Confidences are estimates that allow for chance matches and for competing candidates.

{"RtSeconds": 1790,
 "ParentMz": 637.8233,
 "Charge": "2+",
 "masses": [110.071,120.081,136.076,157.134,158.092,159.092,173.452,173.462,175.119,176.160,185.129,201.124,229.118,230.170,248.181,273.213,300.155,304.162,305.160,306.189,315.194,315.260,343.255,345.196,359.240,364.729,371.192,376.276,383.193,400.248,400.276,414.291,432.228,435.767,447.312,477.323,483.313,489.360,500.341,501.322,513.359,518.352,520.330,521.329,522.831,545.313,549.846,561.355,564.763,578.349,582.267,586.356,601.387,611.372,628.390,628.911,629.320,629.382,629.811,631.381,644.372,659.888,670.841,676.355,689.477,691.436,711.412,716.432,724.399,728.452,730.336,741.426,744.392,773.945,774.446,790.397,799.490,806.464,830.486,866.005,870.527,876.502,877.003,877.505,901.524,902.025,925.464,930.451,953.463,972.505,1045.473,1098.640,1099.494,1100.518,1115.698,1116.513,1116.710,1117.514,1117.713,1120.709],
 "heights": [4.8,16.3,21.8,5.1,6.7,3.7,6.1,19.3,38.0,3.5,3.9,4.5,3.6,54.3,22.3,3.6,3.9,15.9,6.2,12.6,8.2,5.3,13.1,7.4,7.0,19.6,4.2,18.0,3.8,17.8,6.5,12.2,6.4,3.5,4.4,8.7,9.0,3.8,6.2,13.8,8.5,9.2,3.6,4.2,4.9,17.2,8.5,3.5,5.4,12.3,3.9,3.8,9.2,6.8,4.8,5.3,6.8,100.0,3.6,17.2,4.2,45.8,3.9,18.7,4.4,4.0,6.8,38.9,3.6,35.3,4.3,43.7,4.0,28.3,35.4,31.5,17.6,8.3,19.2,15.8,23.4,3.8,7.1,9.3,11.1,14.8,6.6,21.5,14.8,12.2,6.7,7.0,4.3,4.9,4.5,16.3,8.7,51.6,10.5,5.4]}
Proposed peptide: [TMT6plex]-DSIMNYFR - near certain, 99%
PTMs: a TMT 6/10/11-plex tag on the N-terminus | Molecular formula: C54[13C]4H88N13[15N]O16S | Mass error: -0.6 ppm | Share of listed intensity explained: 23% | Backbone bonds with an ion: 7 of 7 | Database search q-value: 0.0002 | Protein match: Peroxisomal carnitine O-octanoyltransferase (CROT, Q9UKG9) | Location: 174-181 | Residues the ladder does not order: none
Annotation: y1 = 175.119 | y4^2 = 300.155 | y5 = 730.336 | y7 = 930.451 | b1 = 345.196 | b2 = 432.228 | b3 = 545.313 | b4 = 676.355 | b5 = 790.397 | b6 = 953.463 | b7 = 1100.518 | y1-NH3 = 158.092 | y2-NH3 = 305.160 | y4-NH3 = 582.267 | a6 = 925.464 | precursor-NH3^2 = 629.320 | imm(F) = 120.081 | imm(Y) = 136.076 | tag ion = 230.170

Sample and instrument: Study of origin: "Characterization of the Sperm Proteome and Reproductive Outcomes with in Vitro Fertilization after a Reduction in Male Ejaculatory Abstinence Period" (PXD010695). Sample source (organism): Homo sapiens. Conditions of this sample: material: sperm from semen; clinical group: normal. The digest was prepared with trypsin. Instrument: Orbitrap Fusion, HCD.